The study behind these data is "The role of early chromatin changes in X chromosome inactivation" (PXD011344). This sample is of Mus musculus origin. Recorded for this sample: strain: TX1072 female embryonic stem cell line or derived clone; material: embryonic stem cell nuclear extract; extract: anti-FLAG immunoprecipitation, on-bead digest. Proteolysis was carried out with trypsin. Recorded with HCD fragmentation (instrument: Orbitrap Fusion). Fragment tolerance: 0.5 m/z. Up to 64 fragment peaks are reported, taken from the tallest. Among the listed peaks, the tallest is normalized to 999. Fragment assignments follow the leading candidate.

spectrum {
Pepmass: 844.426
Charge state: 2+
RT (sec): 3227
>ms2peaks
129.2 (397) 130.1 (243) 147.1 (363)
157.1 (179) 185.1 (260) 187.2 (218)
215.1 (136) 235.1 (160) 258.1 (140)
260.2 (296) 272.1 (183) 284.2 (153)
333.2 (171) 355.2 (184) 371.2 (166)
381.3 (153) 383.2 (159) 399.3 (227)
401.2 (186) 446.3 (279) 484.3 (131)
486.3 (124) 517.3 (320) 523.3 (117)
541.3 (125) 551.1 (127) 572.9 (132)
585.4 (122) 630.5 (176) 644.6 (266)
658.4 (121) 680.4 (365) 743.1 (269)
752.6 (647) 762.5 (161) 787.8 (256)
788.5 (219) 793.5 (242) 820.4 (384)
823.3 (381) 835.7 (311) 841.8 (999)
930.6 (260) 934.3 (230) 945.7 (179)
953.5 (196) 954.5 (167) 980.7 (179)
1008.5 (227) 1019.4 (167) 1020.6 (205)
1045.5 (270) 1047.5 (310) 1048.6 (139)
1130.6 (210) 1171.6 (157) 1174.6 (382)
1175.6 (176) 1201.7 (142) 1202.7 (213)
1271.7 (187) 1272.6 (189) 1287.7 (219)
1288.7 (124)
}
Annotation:
147.1 → y1+ +K
260.2 → y2+ +L
517.3 → y4+ +QE
680.4 → y5+ +Y
793.5 → y6+ +I
930.6 → y7+ +H
1045.5 → y8+ +D
523.3 → y8++
1174.6 → y9+ +E
1287.7 → y10+ +I
644.6 → y10++
752.6 → y12++ +SE
185.1 → b2+ +LA
272.1 → b3+ +S
401.2 → b4+ +E
1008.5 → b9+
1171.6 → b10+ +Y
129.2 → y1-H2O+
371.2 → y3-H2O+
383.2 → b4-H2O+
157.1 → a2+
486.3 → a5+
1271.7 → a11+
835.7 → precursor-H2O++
1175.6 → y9+ isotope
1288.7 → y10+ isotope
Candidates, best first:
* LASEIEDHIYQELK (confidence 90%)
Molecular formula: C75H118N18O26; Calculated mass: 1686.8465 Da; Backbone bonds with an ion: 11 of 13; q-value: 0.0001; From protein: Transcription elongation factor A protein 3 (Tcea3, P23881); Residues: 214-227; Species: Mus musculus; Observed mass: 1686.837 Da